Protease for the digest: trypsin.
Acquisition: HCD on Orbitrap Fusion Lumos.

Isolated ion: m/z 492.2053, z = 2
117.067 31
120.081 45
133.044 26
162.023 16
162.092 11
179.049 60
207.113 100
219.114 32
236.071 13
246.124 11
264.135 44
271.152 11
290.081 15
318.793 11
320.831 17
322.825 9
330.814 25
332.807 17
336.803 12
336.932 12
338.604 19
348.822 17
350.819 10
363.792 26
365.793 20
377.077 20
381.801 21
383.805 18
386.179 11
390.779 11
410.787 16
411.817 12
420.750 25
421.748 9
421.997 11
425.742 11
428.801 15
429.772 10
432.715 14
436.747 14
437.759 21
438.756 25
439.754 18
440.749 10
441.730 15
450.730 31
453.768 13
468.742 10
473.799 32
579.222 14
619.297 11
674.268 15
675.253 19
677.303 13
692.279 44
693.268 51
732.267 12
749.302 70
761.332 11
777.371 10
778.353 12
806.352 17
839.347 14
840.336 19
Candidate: [Carbamidomethyl]-SFNRNEC[Carbamidomethyl] 0.35
Measured neutral mass: 982.396 Da
Marked peaks:
| m/z | ion |
|---|---|
| 117.067 | a1 |
| 120.081 | F immonium |
| 133.044 | C(cam) immonium |
| 179.049 | y1 |
| 264.135 | a2 |
| 290.081 | y2-H2O |
| 674.268 | y5-H2O |
| 675.253 | y5-NH3 |
| 692.279 | y5 |
| 839.347 | y6 |